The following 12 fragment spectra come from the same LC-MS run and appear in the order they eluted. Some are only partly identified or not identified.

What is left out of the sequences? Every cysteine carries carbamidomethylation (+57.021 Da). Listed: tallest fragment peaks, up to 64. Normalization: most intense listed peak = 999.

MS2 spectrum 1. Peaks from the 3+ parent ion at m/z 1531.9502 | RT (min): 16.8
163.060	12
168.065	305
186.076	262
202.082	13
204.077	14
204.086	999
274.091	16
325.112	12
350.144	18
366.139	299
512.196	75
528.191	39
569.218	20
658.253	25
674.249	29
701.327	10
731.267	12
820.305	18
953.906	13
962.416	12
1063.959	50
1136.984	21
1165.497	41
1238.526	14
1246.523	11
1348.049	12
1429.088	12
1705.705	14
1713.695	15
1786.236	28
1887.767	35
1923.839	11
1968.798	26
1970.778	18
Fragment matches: none
Best hit: unknown

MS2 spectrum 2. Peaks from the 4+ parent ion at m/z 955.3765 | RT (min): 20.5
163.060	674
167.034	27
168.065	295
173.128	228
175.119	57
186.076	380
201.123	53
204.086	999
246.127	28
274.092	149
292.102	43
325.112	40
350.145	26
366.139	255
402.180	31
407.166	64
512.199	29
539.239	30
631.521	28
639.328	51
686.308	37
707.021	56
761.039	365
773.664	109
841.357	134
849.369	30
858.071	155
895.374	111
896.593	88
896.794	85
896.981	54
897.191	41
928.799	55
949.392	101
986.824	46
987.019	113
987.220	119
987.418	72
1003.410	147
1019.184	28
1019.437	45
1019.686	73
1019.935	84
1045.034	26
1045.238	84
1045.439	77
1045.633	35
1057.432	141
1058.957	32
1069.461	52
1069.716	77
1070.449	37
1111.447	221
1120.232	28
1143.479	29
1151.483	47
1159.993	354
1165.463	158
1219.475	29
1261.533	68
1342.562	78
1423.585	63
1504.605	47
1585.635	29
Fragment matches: 175.119 is y(1) +R; 402.180 is b(3) +CLQ; 539.239 is b(4) +H; 686.308 is b(5) +F; 849.369 is b(6) +Y; 246.127 is a(2); 168.065 is HexNAc-2H2O oxonium; 186.076 is HexNAc-H2O oxonium; 204.086 is HexNAc oxonium; 366.139 is HexHexNAc oxonium; 773.664 is Y1+++; 841.357 is Y2+++; 895.374 is Y3+++; 949.392 is Y4+++; 1003.410 is Y5+++; 1159.993 is Y1++; 1261.533 is Y2++; 1342.562 is Y3++; 1423.585 is Y4++; 1504.605 is Y5++
Best hit: CLQHFYGPNHEHCFNR carrying about 1703 Da of N-glycan of unsettled composition - 90%

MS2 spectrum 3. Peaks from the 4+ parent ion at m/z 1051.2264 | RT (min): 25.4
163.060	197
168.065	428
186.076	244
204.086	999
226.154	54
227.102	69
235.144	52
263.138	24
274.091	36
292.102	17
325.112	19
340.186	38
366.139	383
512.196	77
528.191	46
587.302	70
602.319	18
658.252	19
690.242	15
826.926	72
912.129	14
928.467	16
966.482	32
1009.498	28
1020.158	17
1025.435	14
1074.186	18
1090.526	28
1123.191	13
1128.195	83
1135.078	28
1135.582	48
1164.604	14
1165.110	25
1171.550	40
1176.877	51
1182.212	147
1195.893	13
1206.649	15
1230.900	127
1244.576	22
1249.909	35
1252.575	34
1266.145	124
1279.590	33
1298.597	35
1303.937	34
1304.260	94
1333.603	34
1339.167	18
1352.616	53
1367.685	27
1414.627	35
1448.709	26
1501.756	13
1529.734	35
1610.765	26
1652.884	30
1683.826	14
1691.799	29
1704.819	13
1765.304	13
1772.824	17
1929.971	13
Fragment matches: 587.302 is y(5); 1501.756 is y(14); 263.138 is b(2) +VY; 602.319 is b(5) +PEL; 235.144 is a(2); 168.065 is HexNAc-2H2O oxonium; 186.076 is HexNAc-H2O oxonium; 204.086 is HexNAc oxonium; 366.139 is HexHexNAc oxonium; 512.196 is HexHexNAcFuc oxonium; 528.191 is Hex2HexNAc oxonium; 912.129 is Y2+++; 1020.158 is Y4+++; 1074.186 is Y5+++; 1164.604 is Y0++; 1266.145 is Y1++; 1339.167 is Y1+Fuc++; 1367.685 is Y2++; 1448.709 is Y3++; 1529.734 is Y4++; 1610.765 is Y5++; 226.154 is int(PK); 227.102 is int(PE); 340.186 is int(PEL); 1165.110 is Y0++ 13C
Best hit: VYPELPKPSISSNNSKPVEDK with an N-glycan of about 1874 Da, composition not settled - 90%

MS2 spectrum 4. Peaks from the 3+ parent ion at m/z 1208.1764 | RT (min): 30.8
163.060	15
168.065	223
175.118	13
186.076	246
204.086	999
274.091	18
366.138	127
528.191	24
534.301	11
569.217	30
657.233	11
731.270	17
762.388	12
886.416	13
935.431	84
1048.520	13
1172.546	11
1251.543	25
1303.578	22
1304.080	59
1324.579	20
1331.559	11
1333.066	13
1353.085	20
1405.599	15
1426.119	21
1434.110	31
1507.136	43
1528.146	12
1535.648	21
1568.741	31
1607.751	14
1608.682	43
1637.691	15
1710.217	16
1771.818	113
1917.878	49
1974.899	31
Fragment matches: none
Best hit: unassigned

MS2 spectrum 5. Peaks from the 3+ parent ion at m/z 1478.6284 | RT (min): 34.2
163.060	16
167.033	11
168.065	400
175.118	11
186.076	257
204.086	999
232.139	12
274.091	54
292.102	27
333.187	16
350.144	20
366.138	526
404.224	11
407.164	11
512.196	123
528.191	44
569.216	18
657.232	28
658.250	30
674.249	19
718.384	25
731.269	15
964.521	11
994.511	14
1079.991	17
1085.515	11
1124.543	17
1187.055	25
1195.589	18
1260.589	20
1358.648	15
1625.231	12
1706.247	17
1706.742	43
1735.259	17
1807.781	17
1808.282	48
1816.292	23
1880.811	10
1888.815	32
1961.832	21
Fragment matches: 175.118 is y(1) +R; 232.139 is y(2) +G; 333.187 is y(3) +T; 404.224 is y(4) +A; 718.384 is y(7) +SNL; 964.521 is y(9) +FV; 1124.543 is y(10) +C; 1195.589 is y(11) +A; 1358.648 is y(12) +Y; 168.065 is HexNAc-2H2O oxonium; 186.076 is HexNAc-H2O oxonium; 204.086 is HexNAc oxonium; 274.091 is NeuAc-H2O oxonium; 292.102 is NeuAc oxonium; 366.138 is HexHexNAc oxonium; 512.196 is HexHexNAcFuc oxonium; 528.191 is Hex2HexNAc oxonium; 657.232 is HexHexNAcNeuAc oxonium; 1085.515 is Y0++; 1187.055 is Y1++
Best hit: ITPNNN[Glycan:HexNAc5Hex5Fuc1NeuAc1]GTYACFVSNLATGR at M+1 - 90%

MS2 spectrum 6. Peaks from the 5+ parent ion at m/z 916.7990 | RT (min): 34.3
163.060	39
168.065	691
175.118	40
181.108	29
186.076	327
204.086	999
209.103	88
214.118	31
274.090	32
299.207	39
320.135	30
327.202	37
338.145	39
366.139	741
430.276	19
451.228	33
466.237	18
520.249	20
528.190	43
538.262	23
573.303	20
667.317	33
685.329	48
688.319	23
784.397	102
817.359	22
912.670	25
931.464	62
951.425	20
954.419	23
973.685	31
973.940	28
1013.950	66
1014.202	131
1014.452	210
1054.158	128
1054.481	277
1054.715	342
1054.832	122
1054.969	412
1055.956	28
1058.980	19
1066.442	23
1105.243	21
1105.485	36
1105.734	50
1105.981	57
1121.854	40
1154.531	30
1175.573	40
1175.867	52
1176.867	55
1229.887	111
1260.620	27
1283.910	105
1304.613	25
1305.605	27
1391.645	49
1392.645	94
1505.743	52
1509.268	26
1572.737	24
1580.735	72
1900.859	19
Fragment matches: 175.118 is y(1) +R; 688.319 is y(6); 817.359 is y(7) +E; 954.419 is y(8) +H; 1154.531 is y(10) +SL; 209.103 is b(2) +HA; 338.145 is b(3) +E; 451.228 is b(4) +L; 538.262 is b(5) +S; 685.329 is b(6) +F; 784.397 is b(7) +V; 931.464 is b(8) +F; 466.237 is b(8)++; 573.303 is b(10)++ +LT; 1260.620 is b(11) +D; 320.135 is b(3)-H2O; 520.249 is b(5)-H2O; 667.317 is b(6)-H2O; 181.108 is a(2); 168.065 is HexNAc-2H2O oxonium; 186.076 is HexNAc-H2O oxonium; 204.086 is HexNAc oxonium; 366.139 is HexHexNAc oxonium; 528.190 is Hex2HexNAc oxonium; 1054.158 is Y1+++; 1121.854 is Y2+++; 1175.867 is Y3+++; 1229.887 is Y4+++; 1283.910 is Y5+++; 1580.735 is Y1++
Best hit: HAELSFVFLTDGVTGN[Glycan:HexNAc4Hex5]DSLHESAHSMR - 90%

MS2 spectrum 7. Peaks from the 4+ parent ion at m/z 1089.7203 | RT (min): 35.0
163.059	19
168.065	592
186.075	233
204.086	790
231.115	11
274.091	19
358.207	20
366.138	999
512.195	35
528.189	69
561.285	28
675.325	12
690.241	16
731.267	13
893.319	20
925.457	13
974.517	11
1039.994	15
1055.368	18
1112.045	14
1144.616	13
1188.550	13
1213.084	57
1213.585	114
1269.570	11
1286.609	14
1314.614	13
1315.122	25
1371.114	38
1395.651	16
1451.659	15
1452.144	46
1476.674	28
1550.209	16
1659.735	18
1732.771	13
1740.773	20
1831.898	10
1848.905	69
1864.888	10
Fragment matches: none
Best hit: no reliable match

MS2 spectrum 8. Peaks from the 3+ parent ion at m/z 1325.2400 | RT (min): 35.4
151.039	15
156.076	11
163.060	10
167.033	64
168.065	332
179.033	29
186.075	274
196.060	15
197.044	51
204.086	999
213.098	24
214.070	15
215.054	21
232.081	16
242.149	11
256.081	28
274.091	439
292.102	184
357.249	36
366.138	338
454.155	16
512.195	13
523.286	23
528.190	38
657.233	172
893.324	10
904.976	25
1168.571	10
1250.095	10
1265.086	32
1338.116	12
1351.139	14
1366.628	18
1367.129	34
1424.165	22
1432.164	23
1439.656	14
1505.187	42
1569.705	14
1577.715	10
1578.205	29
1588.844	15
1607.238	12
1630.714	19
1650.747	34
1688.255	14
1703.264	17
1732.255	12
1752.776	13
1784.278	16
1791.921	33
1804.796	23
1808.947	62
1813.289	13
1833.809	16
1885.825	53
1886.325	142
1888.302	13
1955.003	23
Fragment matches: none
Best hit: unknown

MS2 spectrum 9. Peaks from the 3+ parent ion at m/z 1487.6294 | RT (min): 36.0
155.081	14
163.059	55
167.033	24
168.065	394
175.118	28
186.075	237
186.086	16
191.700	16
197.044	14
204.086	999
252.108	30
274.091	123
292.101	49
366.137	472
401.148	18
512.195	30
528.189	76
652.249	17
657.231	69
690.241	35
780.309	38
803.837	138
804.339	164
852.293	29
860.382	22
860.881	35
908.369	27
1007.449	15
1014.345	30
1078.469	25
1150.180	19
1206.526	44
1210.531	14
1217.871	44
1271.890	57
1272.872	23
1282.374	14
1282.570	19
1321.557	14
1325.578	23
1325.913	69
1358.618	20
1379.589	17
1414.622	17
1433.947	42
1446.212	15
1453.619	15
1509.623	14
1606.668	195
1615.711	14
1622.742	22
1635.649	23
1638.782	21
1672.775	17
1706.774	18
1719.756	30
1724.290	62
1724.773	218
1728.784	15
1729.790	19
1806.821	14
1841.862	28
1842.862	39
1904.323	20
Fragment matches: 175.118 is y(1) +R; 652.249 is y(5); 780.309 is y(7) +GA; 908.369 is y(8) +Q; 1078.469 is y(10) +GL; 1206.526 is y(11) +Q; 1321.557 is y(12) +D; 1509.623 is y(14) +GM; 1606.668 is y(15) +P; 803.837 is y(15)++; 1719.756 is y(16) +I; 860.382 is y(16)++; 252.108 is b(2) +NH; 1007.449 is b(8); 1638.782 is b(14); 168.065 is HexNAc-2H2O oxonium; 186.075 is HexNAc-H2O oxonium; 204.086 is HexNAc oxonium; 366.137 is HexHexNAc oxonium; 528.189 is Hex2HexNAc oxonium; 1325.578 is Y4+++; 1379.589 is Y5+++; 1622.742 is Y0++; 155.081 is int(PG); 186.086 is int(GQ); 401.148 is int(PGMD); 804.339 is y(15)++ 13C; 860.881 is y(16)++ 13C; 1325.913 is Y4+++ 13C
Best hit: NHTYNTYIGQGYIIPGMDQGLQGACMGER with an N-glycan of about 1216 Da, composition not settled - 90%

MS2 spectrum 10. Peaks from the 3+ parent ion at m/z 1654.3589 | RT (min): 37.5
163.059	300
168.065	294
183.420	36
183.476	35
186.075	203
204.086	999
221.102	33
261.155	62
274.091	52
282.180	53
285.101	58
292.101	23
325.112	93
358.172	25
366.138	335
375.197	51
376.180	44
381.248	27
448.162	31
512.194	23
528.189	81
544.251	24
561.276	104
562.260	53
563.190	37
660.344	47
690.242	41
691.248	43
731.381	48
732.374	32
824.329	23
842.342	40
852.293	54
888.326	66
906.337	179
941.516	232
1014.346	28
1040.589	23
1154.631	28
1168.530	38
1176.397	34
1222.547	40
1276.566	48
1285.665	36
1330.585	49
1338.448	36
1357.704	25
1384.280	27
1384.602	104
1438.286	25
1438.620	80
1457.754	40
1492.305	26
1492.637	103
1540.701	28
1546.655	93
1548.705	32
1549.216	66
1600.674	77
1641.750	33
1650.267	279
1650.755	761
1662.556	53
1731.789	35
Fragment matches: 261.155 is y(3) +GGK; 375.197 is y(4) +N; 561.276 is y(5) +W; 660.344 is y(6) +V; 731.381 is y(7) +A; 941.516 is y(9) +PI; 1040.589 is y(10) +V; 1154.631 is y(11) +N; 1285.665 is y(12) +M; 1457.754 is y(14) +TA; 285.101 is b(2) +M[Oxidation]H; 448.162 is b(3) +Y; 563.190 is b(4) +D; 691.248 is b(5) +Q; 906.337 is b(7) +SQ; 358.172 is y(4)-NH3; 544.251 is y(5)-NH3; 221.102 is b(2)-CH4SO; 842.342 is b(7)-CH4SO; 888.326 is b(7)-H2O; 168.065 is HexNAc-2H2O oxonium; 186.075 is HexNAc-H2O oxonium; 204.086 is HexNAc oxonium; 366.138 is HexHexNAc oxonium; 528.189 is Hex2HexNAc oxonium; 1548.705 is Y0++; 1650.267 is Y1++; 282.180 is int(PIA); 381.248 is int(VPIA); 1549.216 is Y0++ 13C; 1650.755 is Y1++ 13C
Best hit: M[Oxidation]HYDQSQPPYYNVTAMNVPIAVWNGGK carrying about 1865 Da of N-glycan of unsettled composition - 90%

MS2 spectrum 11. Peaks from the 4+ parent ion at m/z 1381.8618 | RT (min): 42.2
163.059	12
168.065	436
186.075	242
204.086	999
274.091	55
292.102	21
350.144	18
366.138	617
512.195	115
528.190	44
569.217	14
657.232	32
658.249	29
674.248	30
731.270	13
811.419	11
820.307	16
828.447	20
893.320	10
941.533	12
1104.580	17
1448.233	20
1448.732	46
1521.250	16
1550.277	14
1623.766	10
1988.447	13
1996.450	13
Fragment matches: none
Best hit: no peptide assigned

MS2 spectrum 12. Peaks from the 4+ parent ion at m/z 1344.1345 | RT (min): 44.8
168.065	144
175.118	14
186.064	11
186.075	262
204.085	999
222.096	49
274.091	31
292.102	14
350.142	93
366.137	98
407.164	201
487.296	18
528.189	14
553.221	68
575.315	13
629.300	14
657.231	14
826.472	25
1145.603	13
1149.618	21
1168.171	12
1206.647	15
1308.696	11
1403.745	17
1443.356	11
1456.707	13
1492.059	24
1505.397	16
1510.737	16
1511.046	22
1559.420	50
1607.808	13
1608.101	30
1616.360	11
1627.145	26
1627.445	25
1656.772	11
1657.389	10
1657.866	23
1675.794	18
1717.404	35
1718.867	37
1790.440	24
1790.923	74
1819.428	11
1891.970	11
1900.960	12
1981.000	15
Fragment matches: none
Best hit: no confident match

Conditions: Proteins digested either in solution (ISD) or by protein aggregation capture (PAC); optional plasma pretreatments coded SMSC and RPR; LC-MS/MS proteomics. The peptides result from digestion with trypsin. The spectra were recorded with HCD fragmentation.